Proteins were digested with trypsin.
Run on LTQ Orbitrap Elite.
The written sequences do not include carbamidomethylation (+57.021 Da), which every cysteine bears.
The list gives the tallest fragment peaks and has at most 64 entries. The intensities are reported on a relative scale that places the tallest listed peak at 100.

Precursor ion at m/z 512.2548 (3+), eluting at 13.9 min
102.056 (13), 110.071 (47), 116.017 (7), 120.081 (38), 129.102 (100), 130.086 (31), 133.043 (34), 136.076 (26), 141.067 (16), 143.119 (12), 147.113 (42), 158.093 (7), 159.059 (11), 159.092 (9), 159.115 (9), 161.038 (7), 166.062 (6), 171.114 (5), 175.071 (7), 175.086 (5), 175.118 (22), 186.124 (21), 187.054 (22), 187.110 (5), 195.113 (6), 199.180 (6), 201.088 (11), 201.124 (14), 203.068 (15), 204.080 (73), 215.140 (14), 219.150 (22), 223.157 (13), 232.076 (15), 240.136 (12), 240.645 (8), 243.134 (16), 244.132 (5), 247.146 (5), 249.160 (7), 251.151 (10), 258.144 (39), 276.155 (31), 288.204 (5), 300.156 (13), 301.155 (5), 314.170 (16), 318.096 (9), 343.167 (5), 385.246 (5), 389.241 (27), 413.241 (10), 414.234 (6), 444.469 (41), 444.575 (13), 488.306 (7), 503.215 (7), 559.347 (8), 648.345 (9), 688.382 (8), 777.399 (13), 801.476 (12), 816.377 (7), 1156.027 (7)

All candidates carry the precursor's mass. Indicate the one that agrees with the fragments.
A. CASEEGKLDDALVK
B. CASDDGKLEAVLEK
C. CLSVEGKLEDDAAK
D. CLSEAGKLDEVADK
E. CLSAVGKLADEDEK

B, i.e. CASDDGKLEAVLEK.

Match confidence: very high, 99%
Annotation: 102.056 is imm E; 129.102 is y1-H2O; 130.086 is y1-NH3; 133.043 is a1; 147.113 is y1; 204.080 is a2; 232.076 is b2; 258.144 is y2-H2O; 276.155 is y2; 300.156 is int EAV; 314.170 is int LEA; 318.096 is int SDD; 389.241 is y3; 413.241 is int LEAV; 414.234 is int DGKL; 488.306 is y4; 559.347 is y5; 688.382 is y6; 801.476 is y7